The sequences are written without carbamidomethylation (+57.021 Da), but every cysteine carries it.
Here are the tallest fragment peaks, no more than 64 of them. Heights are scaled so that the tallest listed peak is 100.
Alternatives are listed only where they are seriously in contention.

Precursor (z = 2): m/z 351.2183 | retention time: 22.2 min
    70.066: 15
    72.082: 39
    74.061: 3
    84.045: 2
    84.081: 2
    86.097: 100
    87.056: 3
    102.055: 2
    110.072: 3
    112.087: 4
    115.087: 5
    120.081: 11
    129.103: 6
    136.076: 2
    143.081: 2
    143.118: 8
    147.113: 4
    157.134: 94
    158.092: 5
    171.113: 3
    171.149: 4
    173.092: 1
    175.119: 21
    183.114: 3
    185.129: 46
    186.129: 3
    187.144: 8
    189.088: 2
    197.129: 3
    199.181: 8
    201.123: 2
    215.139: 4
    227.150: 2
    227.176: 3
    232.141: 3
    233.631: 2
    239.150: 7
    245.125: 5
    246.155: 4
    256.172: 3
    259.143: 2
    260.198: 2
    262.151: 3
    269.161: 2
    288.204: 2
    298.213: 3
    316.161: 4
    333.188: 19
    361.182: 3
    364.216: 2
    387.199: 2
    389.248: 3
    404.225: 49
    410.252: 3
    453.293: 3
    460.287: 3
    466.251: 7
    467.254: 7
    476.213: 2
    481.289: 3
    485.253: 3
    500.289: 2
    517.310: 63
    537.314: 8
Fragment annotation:
86.10,imm(L/I)
112.09,imm(R-NH3)
115.09,internal AA-CO
143.08,internal AA
157.13,a2
158.09,y1-NH3
175.12,y1
185.13,b2
199.18,internal LL-CO
227.18,internal LL
245.13,y2-NH3
262.15,y2
298.21,b3
316.16,y3-NH3
333.19,y3
387.20,y4-NH3
404.23,y4
517.31,y5
Rank 1: ALLAASR
Reliability: near certain, 99%
Close rivals: none close
PTMs: none
Monoisotopic mass: 700.4232 Da
Precursor error: -1.6 ppm
Intensity explained: 68%
Protein: Pyridoxamine 5'-phosphate oxidase N-terminal domain-containing protein (FRAAL4571, Q0RH21)
Neutral mass: 700.422 Da
Residues the ladder does not order: A1-L2

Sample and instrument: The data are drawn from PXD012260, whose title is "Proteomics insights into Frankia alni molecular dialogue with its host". The material is from Frankia alni ACN14a. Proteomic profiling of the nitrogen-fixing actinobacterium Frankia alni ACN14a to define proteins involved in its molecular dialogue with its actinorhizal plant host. Experimental condition: strain: ACN14a. Cleaved with trypsin. Recorded on Q Exactive.